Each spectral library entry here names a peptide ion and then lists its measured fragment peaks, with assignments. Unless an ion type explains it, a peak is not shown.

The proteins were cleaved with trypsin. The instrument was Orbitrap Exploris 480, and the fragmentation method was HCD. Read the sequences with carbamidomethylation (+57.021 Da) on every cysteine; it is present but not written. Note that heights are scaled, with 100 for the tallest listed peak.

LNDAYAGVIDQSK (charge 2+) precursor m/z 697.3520
mz 129.10, relInt 23, ion y1-H2O
mz 136.08, relInt 34, ion imm Y
mz 147.11, relInt 9, ion y1
mz 187.07, relInt 7, ion internal-DA
mz 200.14, relInt 13, ion a2
mz 211.11, relInt 13, ion b2-NH3
mz 228.13, relInt 36, ion b2
mz 230.08, relInt 13, ion internal-ND
mz 234.14, relInt 10, ion y2
mz 301.11, relInt 24, ion internal-NDA
mz 326.13, relInt 8, ion b3-NH3
mz 343.16, relInt 54, ion b3
mz 345.18, relInt 5, ion y3-NH3
mz 350.13, relInt 7, ion internal-DAY
mz 362.20, relInt 14, ion y3
mz 386.20, relInt 6, ion a4
mz 397.17, relInt 13, ion b4-NH3
mz 414.20, relInt 22, ion b4
mz 464.18, relInt 9, ion internal-NDAY
mz 477.23, relInt 27, ion y4
mz 549.27, relInt 9, ion a5
mz 577.26, relInt 8, ion b5
mz 590.31, relInt 30, ion y5
mz 746.40, relInt 78, ion y7
mz 817.44, relInt 100, ion y8
mz 980.50, relInt 76, ion y9
mz 1033.53, relInt 41, ion y10-H2O
mz 1051.54, relInt 27, ion y10
mz 1166.57, relInt 46, ion y11
mz 1280.62, relInt 9, ion y12
P(correct): 0.99